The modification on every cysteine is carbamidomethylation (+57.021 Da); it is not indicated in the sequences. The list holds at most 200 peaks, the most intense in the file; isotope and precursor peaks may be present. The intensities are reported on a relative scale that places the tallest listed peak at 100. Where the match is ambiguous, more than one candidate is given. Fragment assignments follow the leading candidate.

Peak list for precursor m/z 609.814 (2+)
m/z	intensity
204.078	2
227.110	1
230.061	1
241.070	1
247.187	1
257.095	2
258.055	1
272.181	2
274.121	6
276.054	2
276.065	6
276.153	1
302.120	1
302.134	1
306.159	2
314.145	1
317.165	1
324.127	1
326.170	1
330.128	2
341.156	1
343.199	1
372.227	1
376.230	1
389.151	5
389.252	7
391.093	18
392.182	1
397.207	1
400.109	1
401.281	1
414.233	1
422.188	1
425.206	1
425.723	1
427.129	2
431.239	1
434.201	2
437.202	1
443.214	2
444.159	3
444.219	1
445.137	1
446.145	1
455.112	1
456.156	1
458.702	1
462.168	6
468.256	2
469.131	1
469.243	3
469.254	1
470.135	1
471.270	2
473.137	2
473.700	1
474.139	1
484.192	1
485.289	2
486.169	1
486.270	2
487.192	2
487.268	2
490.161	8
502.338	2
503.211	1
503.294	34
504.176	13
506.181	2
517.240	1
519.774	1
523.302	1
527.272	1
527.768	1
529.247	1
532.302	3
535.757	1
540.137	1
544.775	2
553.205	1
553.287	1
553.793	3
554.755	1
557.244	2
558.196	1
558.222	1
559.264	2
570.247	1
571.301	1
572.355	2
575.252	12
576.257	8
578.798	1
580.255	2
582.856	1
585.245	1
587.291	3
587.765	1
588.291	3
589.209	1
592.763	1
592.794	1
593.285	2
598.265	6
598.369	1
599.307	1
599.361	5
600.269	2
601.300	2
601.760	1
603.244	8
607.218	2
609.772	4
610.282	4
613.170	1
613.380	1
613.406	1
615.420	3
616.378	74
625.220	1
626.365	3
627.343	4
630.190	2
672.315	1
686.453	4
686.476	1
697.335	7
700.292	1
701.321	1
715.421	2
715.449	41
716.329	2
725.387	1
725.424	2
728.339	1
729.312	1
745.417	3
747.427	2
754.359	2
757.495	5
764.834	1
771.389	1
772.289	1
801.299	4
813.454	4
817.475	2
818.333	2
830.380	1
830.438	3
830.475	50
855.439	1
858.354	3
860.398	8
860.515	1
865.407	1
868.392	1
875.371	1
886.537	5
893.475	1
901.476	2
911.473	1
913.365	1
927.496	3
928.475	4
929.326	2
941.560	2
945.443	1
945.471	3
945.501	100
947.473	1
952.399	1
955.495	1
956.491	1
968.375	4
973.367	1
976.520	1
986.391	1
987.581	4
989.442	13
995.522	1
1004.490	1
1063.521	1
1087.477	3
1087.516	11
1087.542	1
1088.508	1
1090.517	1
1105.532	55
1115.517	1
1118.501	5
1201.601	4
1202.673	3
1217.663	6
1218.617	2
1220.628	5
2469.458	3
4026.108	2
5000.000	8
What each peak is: {"389.25": "y3", "503.29": "y4", "616.38": "y5", "715.45": "y6", "830.48": "y7", "945.50": "y8", "1105.53": "y9", "274.12": "b2", "389.15": "b3", "504.18": "b4", "603.24": "b5", "716.33": "b6", "830.38": "b7", "372.23": "y3-NH3", "485.29": "y4-H2O", "486.27": "y4-NH3", "598.37": "y5-H2O", "813.45": "y7-NH3", "927.50": "y8-H2O", "928.48": "y8-NH3", "1087.52": "y9-H2O", "486.17": "b4-H2O", "575.25": "a5", "601.30": "prec-NH3 2+", "1218.62": "prec", "276.07": "CD internal", "330.13": "DDV internal", "391.09": "CDD internal", "443.21": "DDVL internal", "490.16": "CDDV internal", "576.26": "a5 13C"}
What it could be:
  LCDDVLNTLR, 99%
Elemental formula: C50H87N15O18S
Matched intensity: 60%
Backbone bonds with an ion: 7 of 9
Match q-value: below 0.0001
Order not fixed by the main ion series: T8-R10

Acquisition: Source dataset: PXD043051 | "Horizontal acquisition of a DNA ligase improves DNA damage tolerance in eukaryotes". Sample species: Adineta vaga. Sample conditions: material: whole animal soluble protein extract. Enzymatic digestion was performed using trypsin. Instrument of acquisition: timsTOF Pro.